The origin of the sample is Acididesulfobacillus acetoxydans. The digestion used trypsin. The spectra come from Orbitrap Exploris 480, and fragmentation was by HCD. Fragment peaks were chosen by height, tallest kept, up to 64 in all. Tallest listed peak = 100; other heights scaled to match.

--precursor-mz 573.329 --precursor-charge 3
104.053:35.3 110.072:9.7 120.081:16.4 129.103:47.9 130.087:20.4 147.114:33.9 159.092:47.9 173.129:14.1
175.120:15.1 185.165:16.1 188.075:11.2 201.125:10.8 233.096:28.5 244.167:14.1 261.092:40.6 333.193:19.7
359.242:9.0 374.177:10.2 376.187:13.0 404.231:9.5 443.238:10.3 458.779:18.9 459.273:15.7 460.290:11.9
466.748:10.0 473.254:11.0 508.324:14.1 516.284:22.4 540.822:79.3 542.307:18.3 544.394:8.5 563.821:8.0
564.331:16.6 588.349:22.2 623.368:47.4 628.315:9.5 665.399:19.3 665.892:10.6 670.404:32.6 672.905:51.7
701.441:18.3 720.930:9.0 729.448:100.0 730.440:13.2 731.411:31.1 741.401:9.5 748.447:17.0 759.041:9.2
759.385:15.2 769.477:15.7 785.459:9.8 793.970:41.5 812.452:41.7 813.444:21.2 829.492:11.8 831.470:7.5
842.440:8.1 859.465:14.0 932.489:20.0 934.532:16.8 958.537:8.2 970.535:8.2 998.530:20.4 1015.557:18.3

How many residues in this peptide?
The peptide has 14 residues.

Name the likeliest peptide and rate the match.
1. MELVTESRLDKLRK, 99%

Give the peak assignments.
147.114,y1
544.394,y4
508.324,y8++
623.368,y10++
672.905,y11++
729.448,y12++
793.970,y13++
261.092,b2
374.177,b3
129.103,y1-H2O
130.087,y1-NH3
564.331,y9-NH3++
720.930,y12-NH3++
785.459,y13-NH3++
233.096,a2
104.053,Imm-M

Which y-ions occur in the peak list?
y1, y4, y8, y10, y11, y12 and y13.

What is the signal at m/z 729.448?
That peak, m/z 729.448, is y12++: the last 12 residues (LVTESRLDKLRK), charge 2+.